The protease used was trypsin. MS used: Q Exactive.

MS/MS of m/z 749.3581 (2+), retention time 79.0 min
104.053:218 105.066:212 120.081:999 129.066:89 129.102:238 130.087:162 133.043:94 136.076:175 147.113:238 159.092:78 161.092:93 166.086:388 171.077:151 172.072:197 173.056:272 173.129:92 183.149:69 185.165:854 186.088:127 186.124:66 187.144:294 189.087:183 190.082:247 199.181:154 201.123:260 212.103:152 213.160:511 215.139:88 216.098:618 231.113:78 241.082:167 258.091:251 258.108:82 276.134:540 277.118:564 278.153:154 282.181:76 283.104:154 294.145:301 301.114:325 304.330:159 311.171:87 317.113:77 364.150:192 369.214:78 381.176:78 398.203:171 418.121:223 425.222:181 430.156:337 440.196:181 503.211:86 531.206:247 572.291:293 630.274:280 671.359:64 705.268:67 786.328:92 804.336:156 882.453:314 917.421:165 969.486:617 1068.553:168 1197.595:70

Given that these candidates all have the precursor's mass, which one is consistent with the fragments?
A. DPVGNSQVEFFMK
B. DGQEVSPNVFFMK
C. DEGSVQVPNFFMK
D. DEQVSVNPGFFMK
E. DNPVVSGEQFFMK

DGQEVSPNVFFMK, listed as B. Matched b and y ion counts: 4 for A, 12 for B, 5 for C, 4 for D and 4 for E.

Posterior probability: 99%
Annotated peaks: 104.053 [imm M]; 120.081 [imm F]; 129.102 [y1-H2O+]; 130.087 [y1-NH3+]; 147.113 [y1+]; 173.056 [b2+]; 278.153 [y2+]; 283.104 [b3-H2O+]; 301.114 [b3+]; 311.171 [internal PNV]; 398.203 [internal VSPN]; 425.222 [y3+]; 430.156 [b4+]; 572.291 [y4+]; 671.359 [y5+]; 882.453 [y7+]; 969.486 [y8+]; 1068.553 [y9+]; 1197.595 [y10+]